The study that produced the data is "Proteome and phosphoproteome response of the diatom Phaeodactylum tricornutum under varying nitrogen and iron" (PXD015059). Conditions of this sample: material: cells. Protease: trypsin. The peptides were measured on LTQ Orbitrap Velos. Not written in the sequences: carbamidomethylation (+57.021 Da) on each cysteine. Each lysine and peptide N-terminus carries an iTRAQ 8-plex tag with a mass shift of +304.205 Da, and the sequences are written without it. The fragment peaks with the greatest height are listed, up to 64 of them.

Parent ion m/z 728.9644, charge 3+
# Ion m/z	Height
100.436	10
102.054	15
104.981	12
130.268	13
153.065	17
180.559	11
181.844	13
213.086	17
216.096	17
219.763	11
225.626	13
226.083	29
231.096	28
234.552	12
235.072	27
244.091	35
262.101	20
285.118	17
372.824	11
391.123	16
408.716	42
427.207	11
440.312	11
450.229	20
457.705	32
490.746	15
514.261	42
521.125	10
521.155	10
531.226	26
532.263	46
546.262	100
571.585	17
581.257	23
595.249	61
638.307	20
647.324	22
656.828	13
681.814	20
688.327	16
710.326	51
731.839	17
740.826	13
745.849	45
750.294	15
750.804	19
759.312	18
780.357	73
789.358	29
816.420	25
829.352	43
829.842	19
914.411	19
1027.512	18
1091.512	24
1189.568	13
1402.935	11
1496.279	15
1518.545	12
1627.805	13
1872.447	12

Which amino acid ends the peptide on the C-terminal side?
Threonine (T)

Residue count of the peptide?
Peptide length = 17 residues.

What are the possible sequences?
RGS(+79.97)NDM(+15.99)QPSSGASM(+15.99)NET
Reliability: 0.99

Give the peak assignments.
914.411 [b5], 457.705 [b5²⁺], 531.226 [b6²⁺], 595.249 [b7²⁺], 759.312 [b11²⁺], 102.054 [y1-H2O], 231.096 [y2-H2O], 816.420 [b5-H3PO4], 408.716 [b5-H3PO4²⁺], 1091.512 [b7-H3PO4], 546.262 [b7-H3PO4²⁺], 638.307 [b9-H3PO4²⁺], 681.814 [b10-H3PO4²⁺], 710.326 [b11-H3PO4²⁺], 750.804 [b11-NH3²⁺], 745.849 [b12-H3PO4²⁺], 789.358 [b13-H3PO4²⁺], 829.352 [b13-H2O²⁺], 829.842 [b13-NH3²⁺], 216.096 [internal SGA], 226.083 [internal NE-H2O], 244.091 [internal NE]